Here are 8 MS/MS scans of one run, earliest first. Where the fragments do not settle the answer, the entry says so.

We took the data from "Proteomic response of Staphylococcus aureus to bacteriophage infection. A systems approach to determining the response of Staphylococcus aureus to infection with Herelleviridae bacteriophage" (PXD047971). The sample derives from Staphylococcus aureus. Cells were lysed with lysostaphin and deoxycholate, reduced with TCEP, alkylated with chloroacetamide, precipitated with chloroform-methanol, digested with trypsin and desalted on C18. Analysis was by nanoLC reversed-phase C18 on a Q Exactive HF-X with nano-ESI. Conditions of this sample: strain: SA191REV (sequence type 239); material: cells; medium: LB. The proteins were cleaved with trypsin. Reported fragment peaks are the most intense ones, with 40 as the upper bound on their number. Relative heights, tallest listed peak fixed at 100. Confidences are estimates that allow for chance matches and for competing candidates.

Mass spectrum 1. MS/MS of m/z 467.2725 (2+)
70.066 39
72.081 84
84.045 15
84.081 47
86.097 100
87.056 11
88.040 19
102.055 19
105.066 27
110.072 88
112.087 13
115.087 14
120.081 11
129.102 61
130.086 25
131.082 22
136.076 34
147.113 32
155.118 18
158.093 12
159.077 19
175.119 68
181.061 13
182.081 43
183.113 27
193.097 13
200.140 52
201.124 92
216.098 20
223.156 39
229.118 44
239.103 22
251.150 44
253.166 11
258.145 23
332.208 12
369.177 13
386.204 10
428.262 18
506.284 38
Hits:
1. SALRPPHR | 25%
2. other | 75%
Observed mass: 932.530 Da
Assignments: Imm-P 70.066; Imm-L/I 86.097; Imm-H 110.072; Imm-R-17 112.087; a2 131.082; y1-17 158.093; b2 159.077; y1 175.119; b4 428.262; y4 506.284

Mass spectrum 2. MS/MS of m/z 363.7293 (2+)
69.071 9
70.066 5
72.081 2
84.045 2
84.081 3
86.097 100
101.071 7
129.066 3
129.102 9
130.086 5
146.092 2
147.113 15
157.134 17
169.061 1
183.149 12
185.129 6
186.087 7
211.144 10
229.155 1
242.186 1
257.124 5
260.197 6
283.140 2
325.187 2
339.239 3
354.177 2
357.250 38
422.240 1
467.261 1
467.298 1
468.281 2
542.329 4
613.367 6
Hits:
1. IAGQPLK | 98%
Formula: C33H59N9O9 | Monoisotopic mass: 725.4436 Da | Matched intensity: 94% | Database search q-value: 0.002 | Observed mass: 725.444 Da
Assignments: Imm-P 70.066; Imm-Q-17 84.045; Imm-K-17 84.081; Imm-L/I 86.097; Imm-Q 101.071; int AG 129.066; y1-18 129.102; y1-17 130.086; y1 147.113; a2 157.134; int PL-28 183.149; b2 185.129; int GQ 186.087; int PL 211.144; y2-18 242.186; int AGQ 257.124; y2 260.197; int GQP 283.140; y3-18 339.239; int AGQP 354.177; y3 357.250; b5 467.261; y4-18 467.298; y4-17 468.281; y5 542.329; y6 613.367

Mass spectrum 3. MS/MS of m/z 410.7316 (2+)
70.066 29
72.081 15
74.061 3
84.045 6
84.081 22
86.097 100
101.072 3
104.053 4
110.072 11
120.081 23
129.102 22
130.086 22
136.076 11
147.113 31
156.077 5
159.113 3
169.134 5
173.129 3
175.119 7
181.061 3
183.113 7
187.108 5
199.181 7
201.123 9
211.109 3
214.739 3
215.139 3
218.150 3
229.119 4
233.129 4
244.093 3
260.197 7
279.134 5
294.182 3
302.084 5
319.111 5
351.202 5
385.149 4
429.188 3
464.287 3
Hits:
1. ENLLGFK | 60%
2. LNELGFK | 15%
3. other | 25%
More than one peptide fits the precursor and some of the fragments.
Observed mass: 819.449 Da
Assignments (best match): Imm-E-18 84.045; Imm-K-17 84.081; Imm-L/I 86.097; Imm-F 120.081; y1-18 129.102; y1-17 130.086; y1 147.113; b2 244.093; y2 294.182; y3 351.202; y4 464.287

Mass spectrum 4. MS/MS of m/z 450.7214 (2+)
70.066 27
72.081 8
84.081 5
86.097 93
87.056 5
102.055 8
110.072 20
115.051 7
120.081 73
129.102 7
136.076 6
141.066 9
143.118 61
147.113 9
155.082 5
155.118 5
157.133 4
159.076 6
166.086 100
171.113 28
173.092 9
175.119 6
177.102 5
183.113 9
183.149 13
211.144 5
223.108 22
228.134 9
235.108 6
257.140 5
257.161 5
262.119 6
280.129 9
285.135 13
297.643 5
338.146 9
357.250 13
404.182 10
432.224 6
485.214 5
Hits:
1. AEHFHIF | 80%
2. other | 20%
Observed mass: 899.428 Da
Assignments: Imm-L/I 86.097; Imm-E 102.055; Imm-H 110.072; Imm-F 120.081; y1 166.086; a2 173.092; int HF-28 257.140; int HF 285.135; b3 338.146; b4 485.214

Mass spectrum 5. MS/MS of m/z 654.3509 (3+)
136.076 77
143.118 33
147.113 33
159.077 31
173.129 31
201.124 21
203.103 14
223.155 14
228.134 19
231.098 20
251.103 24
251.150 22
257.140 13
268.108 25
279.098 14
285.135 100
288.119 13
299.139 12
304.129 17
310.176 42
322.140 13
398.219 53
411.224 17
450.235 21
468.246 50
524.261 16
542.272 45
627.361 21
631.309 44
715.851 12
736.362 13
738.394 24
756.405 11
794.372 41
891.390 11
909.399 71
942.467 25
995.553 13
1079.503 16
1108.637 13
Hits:
1. SASLEDIHLNIEHELIK | 65%
2. other | 35%
Observed mass: 1960.031 Da
Assignments: y1 147.113; b2 159.077; y8 995.553; y9 1108.637

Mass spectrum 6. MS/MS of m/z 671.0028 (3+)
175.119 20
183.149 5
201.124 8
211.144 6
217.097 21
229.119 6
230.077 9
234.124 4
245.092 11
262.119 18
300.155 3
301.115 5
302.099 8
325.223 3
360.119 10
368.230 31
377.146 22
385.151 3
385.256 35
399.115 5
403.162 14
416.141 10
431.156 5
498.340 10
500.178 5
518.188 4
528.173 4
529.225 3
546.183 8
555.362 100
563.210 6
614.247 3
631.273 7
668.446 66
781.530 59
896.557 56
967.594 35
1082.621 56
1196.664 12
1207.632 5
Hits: no confident match
Observed mass: 2009.987 Da

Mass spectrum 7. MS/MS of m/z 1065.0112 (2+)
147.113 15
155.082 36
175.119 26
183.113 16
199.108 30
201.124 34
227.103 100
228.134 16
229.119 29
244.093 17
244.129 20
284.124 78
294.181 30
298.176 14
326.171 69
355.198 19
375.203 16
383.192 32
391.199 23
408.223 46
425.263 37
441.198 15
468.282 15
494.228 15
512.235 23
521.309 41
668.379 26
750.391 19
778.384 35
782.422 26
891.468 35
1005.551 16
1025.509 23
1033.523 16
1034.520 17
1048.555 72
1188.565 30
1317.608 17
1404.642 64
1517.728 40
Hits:
1. DLGPEVLSEYNENFLNFK selected as M+1 | 99%
Formula: C97H142N22O32 | Monoisotopic mass: 2127.0161 Da | Matched intensity: 72% | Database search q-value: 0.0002 | Observed mass: 2128.008 Da (M+1 peak)
Assignments: y1 147.113; int GP 155.082; int PE-28 199.108; a2 201.124; int PE 227.103; int LN 228.134; b2 229.119; int NE 244.093; int GPE 284.124; y2 294.181; int PEV 326.171; a4 355.198; int NFL 375.203; b4 383.192; y3-17 391.199; y3 408.223; b5-18 494.228; b5 512.235; y4 521.309; y5 668.379; y6 782.422; y8 1025.509; y9 1188.565; y10 1317.608; y11 1404.642; y12 1517.728

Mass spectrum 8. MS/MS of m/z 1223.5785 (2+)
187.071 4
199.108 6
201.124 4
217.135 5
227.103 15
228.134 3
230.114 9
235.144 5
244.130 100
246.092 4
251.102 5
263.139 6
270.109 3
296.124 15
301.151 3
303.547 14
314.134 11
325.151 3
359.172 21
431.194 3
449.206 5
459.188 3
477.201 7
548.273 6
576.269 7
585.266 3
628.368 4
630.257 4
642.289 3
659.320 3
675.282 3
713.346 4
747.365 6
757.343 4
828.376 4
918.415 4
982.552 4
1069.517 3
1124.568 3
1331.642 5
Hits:
1. ITLAFDMNKC(cam)HFFDEKTGNR selected as M+2 | 45%
2. other | 55%
Observed mass: 2445.142 Da (M+2 peak)
Assignments: b11 1331.642